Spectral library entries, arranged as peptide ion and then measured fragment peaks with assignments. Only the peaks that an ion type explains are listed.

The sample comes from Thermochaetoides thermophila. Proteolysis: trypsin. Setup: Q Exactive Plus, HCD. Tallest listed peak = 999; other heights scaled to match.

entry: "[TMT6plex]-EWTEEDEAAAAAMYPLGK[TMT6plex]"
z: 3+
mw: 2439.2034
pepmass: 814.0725
Mz: [102.054, 136.075, 230.170, 322.221, 376.274, 433.296, 545.293, 546.379, 643.431, 775.381, 806.493, 904.424, 937.534, 1019.448, 1148.490, 1219.528, 1290.560]
rel_int: [118, 71, 239, 121, 308, 188, 65, 91, 999, 135, 259, 142, 171, 194, 103, 122, 75]
assignment: ["immonium E", "immonium Y", "tag ion", "y_4++", "y_1", "y_2", "b_2", "y_3", "y_4", "b_4", "y_5", "b_5", "y_6", "b_6", "b_7", "b_8", "b_9"]
How sure: 0.99

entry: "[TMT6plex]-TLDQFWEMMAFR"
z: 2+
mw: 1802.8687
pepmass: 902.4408
Mz: [104.052, 120.080, 158.092, 159.091, 175.118, 230.170, 303.222, 305.159, 316.127, 331.217, 376.196, 393.223, 416.306, 444.301, 559.327, 655.305, 687.385, 784.345, 806.460, 834.454, 893.431, 970.422, 992.536, 1020.533, 1117.487, 1149.574, 1227.535, 1228.526, 1245.551, 1280.612, 1360.579, 1411.653, 1473.665, 1482.686]
rel_int: [135, 267, 92, 275, 519, 923, 178, 120, 121, 409, 107, 102, 102, 210, 999, 465, 357, 141, 149, 753, 300, 333, 102, 293, 276, 671, 81, 187, 928, 289, 384, 184, 367, 136]
assignment: ["immonium M", "immonium F", "y_1-NH3", "immonium W", "y_1", "tag ion", "a_1", "y_2-NH3", "int(WE)", "b_1", "y_3-NH3", "y_3", "a_2", "b_2", "b_3", "y_5", "b_4", "y_6", "a_5", "b_5", "prec-H2O++", "y_7", "a_6", "b_6", "y_8", "b_7", "y_9-H2O", "y_9-NH3", "y_9", "b_8", "y_10", "b_9", "y_11", "b_10"]
How sure: 0.99

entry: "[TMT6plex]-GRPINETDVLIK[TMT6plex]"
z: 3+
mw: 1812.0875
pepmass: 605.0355
Mz: [230.170, 376.275, 384.239, 426.265, 440.248, 443.292, 448.761, 489.359, 499.284, 548.287, 556.797, 599.033, 599.366, 602.444, 636.403, 662.875, 701.512, 719.417, 750.446, 816.539, 879.488, 917.588, 1095.563, 1112.589, 1211.655, 1324.743]
rel_int: [191, 450, 23, 49, 26, 28, 126, 389, 35, 24, 999, 82, 118, 328, 87, 274, 298, 93, 56, 98, 30, 74, 56, 103, 43, 53]
assignment: ["tag ion", "y_1", "b_5++", "b_2-NH3", "b_6-NH3++", "b_2", "b_6++", "y_2", "b_7++", "b_8-NH3++", "b_8++", "prec-H2O+++", "prec-NH3+++", "y_3", "b_4-NH3", "b_10++", "y_4", "b_11++", "b_5-NH3", "y_5", "b_6-NH3", "y_6", "b_8-NH3", "b_8", "b_9", "b_10"]
How sure: 0.99

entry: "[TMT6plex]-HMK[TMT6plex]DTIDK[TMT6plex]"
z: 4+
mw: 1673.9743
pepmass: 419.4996
Mz: [104.053, 110.071, 184.118, 230.170, 285.847, 324.189, 339.233, 357.871, 367.228, 376.275, 428.266, 473.291, 485.780, 491.301, 498.270, 527.298, 536.304, 604.331, 604.386, 705.434]
rel_int: [156, 120, 111, 622, 109, 502, 75, 45, 525, 679, 150, 86, 719, 999, 39, 237, 250, 48, 127, 39]
assignment: ["immonium M", "immonium H", "b_1++", "tag ion", "b_3+++", "b_4+++", "a_1", "b_5+++", "b_1", "y_1", "b_3++", "y_2-H2O", "b_4++", "y_2", "b_2", "b_5-H2O++", "b_5++", "int(MK[TMT6plex]D)", "y_3", "y_4"]
How sure: 0.99